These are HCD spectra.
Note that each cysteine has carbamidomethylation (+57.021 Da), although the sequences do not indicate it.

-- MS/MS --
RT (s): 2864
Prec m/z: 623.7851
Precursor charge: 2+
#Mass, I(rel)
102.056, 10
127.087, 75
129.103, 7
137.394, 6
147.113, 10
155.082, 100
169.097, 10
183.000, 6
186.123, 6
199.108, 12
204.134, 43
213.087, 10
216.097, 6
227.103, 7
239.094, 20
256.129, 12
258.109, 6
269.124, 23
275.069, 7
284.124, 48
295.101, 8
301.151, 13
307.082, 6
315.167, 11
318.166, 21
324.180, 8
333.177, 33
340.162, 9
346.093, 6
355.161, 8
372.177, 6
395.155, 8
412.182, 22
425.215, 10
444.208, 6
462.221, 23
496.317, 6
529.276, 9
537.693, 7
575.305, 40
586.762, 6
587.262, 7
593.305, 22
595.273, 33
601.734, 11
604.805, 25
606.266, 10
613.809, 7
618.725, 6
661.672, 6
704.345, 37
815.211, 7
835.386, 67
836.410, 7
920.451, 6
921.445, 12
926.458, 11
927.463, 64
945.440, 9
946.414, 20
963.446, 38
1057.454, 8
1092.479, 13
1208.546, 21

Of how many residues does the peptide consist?
It has 11 residues.

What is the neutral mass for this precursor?
1245.556 Da, calculated as (m/z − 1.00728) × 2.

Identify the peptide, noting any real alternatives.
GPEQMELEEGK [99%]

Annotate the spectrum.
imm E 102.056 | a2 127.087 | y1-H2O 129.103 | y1 147.113 | b2 155.082 | y2-H2O 186.123 | internal PE-CO 199.108 | y2 204.134 | internal PE 227.103 | a3 256.129 | internal EQ 258.109 | b3 284.124 | y3-H2O 315.167 | y3 333.177 | internal PEQ 355.161 | internal ELE 372.177 | b4-NH3 395.155 | b4 412.182 | y4-H2O 444.208 | y4 462.221 | y5 575.305 | y10-NH3²⁺ 586.762 | y10-NH3²⁺ iso1 587.262 | y10²⁺ 595.273 | y6 704.345 | y7 835.386 | y8-H2O 945.440 | y8-NH3 946.414 | y8 963.446 | y9 1092.479

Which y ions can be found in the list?
y1, y2, y3, y4, y5, y6, y7, y8, y9 and y10.

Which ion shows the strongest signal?
m/z 155.082 is assigned as b2, that is, the first 2 residues (GP), charge 1+.

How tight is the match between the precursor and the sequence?
The theoretical m/z is 623.7846, which gives an error of +0.7 ppm.